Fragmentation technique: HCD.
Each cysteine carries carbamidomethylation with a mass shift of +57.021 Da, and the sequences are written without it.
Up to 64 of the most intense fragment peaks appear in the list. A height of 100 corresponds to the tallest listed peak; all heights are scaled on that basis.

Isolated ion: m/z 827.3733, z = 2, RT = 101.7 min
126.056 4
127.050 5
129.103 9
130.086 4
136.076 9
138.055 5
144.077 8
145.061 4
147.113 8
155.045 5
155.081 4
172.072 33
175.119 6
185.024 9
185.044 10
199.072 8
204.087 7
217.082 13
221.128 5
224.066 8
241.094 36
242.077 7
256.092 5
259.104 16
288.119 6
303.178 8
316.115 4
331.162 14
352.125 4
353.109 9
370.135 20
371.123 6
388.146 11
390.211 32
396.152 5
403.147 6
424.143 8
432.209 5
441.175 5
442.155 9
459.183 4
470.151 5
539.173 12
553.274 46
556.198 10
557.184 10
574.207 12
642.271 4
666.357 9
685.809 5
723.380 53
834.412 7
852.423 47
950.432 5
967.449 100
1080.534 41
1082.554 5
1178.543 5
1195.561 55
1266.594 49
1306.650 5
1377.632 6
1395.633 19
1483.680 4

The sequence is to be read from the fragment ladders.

The precursor appears at m/z 827.3733 with charge 2+; its neutral mass is 1652.732 Da.

y series | from C-terminus | start H2O + H+ (19.018):
y2 303.178: +284.160 = tentatively Q + R, order unknown
y3 390.211: +87.033 = S
y4 553.274: +163.063 = Y
y5 666.357: +113.083 = L/I
y6 723.380: +57.023 = G
y7 852.423: +129.043 = E
y8 967.449: +115.026 = D
y9 1080.534: +113.085 = L/I
y10 1195.561: +115.027 = D
y11 1266.594: +71.033 = A
y12 1395.633: +129.039 = E
From the final y ion to the full peptide (MH+): 258.11 = residues left unassigned

b ladder as read from the N-terminus, with a proton (1.007) as the base:
b2 172.072: +171.065 = tentatively G + N, order unknown
b3 259.104: +87.032 = S
b4 388.146: +129.042 = E
b5 459.183: +71.037 = A
b6 574.207: +115.024 = D

Result: [171.065 Da]SEADLDEGLYS[284.160 Da], incomplete where a mass is shown. L stands for leucine or isoleucine, which have the same mass.

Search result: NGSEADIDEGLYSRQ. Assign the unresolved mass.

- NG: calculated 171.064, observed 171.065
- RQ: calculated 284.160, observed 284.160
The peptide's calculated mass is 1652.728 Da.

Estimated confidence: very strong
Matched peaks:
mz,ion
127.050,int GS-H2O
136.076,imm. Y
144.077,a2+
145.061,int GS
155.045,b2-NH3+
172.072,b2+
199.072,int SE-H2O
217.082,int SE
241.094,b3-H2O+
242.077,b3-NH3+
259.104,b3+
288.119,int SEA
303.178,y2+
316.115,int EAD
370.135,b4-H2O+
371.123,b4-NH3+
388.146,b4+
390.211,y3+
403.147,int SEAD
441.175,b5-H2O+
442.155,b5-NH3+
459.183,b5+
553.274,y4+
556.198,b6-H2O+
557.184,b6-NH3+
574.207,b6+
666.357,y5+
723.380,y6+
834.412,y7-H2O+
852.423,y7+
950.432,y8-NH3+
967.449,y8+
1080.534,y9+
1178.543,y10-NH3+
1195.561,y10+
1266.594,y11+
1377.632,y12-H2O+
1395.633,y12+